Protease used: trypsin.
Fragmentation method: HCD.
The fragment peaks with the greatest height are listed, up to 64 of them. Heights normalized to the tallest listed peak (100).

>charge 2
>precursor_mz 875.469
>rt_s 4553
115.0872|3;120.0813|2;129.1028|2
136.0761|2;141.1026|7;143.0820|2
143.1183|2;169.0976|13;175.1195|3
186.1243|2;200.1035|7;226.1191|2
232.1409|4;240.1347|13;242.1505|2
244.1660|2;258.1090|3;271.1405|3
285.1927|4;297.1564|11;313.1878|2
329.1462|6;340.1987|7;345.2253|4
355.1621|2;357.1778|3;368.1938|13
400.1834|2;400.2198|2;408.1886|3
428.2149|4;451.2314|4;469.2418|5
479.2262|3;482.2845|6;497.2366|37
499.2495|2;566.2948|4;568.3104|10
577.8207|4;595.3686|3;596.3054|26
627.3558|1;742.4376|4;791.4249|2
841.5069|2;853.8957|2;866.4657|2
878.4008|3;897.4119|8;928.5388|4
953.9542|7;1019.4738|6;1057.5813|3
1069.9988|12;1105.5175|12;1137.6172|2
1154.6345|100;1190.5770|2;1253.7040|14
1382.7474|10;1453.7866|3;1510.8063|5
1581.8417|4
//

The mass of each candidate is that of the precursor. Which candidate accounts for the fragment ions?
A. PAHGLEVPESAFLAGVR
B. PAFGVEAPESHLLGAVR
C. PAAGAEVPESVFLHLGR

Answer: C (PAAGAEVPESVFLHLGR). Matched b and y ions by option: 4 for A, 5 for B and 24 for C.

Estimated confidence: 99%
Peak annotations:
y10	1154.6345
b6	497.2366
b7	596.3054
y11	1253.7040
b2	169.0976
b3	240.1347
b5	368.1938
b4	297.1564
y12	1382.7474
a7	568.3104
a5	340.1987
a2	141.1026
int(AAG)	200.1035
y4	482.2845
int(AGAE)	329.1462
y14	1510.8063
a6	469.2418
y6	742.4376
y8	928.5388
y10++	577.8207
y2	232.1409
y3	345.2253
y15	1581.8417
b6-H2O	479.2262
int(GAE)	258.1090
y5	595.3686
y13	1453.7866
y1	175.1195
int(AA-CO)	115.0872
int(GAEV)	357.1778
y9	1057.5813
int(AAGA)	271.1405
y10-NH3	1137.6172
F immonium	120.0813
y15++	791.4249
y7	841.5069
int(AA)	143.0820
prec-H2O++	866.4657
y11++	627.3558